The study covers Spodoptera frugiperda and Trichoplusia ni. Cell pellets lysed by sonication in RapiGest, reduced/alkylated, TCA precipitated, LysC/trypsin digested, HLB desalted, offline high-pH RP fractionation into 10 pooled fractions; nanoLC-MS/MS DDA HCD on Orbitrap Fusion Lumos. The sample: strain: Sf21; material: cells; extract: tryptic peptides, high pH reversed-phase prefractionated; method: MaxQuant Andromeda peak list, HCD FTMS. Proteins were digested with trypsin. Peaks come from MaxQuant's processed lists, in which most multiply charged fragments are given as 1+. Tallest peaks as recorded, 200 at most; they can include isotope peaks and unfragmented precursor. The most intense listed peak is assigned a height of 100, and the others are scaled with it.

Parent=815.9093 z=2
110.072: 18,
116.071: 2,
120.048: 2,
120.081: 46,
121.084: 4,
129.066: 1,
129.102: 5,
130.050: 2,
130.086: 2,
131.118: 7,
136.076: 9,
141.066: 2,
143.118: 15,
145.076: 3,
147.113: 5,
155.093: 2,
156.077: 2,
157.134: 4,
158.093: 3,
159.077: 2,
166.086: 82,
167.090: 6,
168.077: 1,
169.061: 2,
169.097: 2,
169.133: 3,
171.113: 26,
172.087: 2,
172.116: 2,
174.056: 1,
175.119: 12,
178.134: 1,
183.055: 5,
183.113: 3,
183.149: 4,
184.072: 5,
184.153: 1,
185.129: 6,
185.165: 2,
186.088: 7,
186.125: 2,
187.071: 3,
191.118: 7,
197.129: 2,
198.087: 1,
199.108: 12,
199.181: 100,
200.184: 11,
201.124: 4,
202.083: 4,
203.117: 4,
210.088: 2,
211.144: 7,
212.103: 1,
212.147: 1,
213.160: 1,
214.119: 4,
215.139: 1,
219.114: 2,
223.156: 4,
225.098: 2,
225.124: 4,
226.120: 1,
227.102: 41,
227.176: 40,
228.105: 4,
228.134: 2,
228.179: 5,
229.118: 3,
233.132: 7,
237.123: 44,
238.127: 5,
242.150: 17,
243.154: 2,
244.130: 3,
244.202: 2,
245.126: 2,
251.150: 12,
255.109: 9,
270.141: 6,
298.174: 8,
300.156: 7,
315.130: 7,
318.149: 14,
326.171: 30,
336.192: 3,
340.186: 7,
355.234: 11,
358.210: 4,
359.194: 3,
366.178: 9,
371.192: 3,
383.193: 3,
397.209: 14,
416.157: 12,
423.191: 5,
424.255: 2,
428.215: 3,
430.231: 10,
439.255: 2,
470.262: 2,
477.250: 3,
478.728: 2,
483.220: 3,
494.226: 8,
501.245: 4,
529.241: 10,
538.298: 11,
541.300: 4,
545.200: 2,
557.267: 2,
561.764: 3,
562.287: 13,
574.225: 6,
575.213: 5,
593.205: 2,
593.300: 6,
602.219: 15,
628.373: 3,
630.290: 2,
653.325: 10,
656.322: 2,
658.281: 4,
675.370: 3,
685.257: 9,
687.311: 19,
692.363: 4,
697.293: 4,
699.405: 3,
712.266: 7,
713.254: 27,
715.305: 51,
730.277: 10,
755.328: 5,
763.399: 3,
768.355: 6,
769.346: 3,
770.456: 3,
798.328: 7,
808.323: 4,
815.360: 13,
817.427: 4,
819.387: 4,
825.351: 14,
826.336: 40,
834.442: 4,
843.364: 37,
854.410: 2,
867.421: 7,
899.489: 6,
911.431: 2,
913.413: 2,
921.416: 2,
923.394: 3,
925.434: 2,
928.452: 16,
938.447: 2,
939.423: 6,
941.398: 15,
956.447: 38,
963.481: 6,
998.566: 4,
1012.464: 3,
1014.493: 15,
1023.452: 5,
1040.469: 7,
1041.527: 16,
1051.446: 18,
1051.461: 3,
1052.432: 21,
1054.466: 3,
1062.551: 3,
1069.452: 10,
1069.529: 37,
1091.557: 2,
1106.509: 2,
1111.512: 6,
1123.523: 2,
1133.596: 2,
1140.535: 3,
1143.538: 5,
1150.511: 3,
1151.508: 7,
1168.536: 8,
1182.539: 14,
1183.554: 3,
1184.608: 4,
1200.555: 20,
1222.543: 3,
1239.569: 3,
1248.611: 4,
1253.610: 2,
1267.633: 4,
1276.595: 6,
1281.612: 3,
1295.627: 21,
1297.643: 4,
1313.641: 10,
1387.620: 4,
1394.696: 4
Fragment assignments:
y(1) +F	166.09
y(2) +A	237.12
y(3) +V	336.19
y(5) +PE	562.29
y(6) +L	675.37
y(11)	1276.60
b(2) +IL	227.18
b(3) +Q	355.23
b(5) +GE	541.30
b(7) +YD	819.39
b(8) +H	956.45
b(8)^2+	478.73
b(9) +L	1069.53
b(11) +PE	1295.63
b(12) +V	1394.70
y(2)-18	219.11
y(12)-17	1387.62
b(8)-17	939.42
a(2)	199.18
a(8)	928.45
a(11)	1267.63
int(EVA)	300.16
int(QGE)	315.13
int(PEV)	326.17
int(LPE)	340.19
int(DHL)	366.18
int(PEVA)	397.21
int(YDH)	416.16
int(LQGE)	428.22
int(LPEV)	439.26
int(YDHL)	529.24
int(EYDH)	545.20
immonium H	110.07
immonium F	120.08
immonium Y	136.08
immonium F isotope	121.08
y(1) isotope	167.09
a(2) isotope	200.18
b(2) isotope	228.18
y(2) isotope	238.13
Candidates, best first: {"ILQGEYDHLPEVAF": 0.99}
Elemental formula: C76H111N17O23
Mass error: +0.1 ppm
Backbone bonds with an ion: 9 of 13
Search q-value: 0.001
Cleavage: one end was not made by the enzyme
Order taken from the database: G4-E5, Y6-D7, P10-E11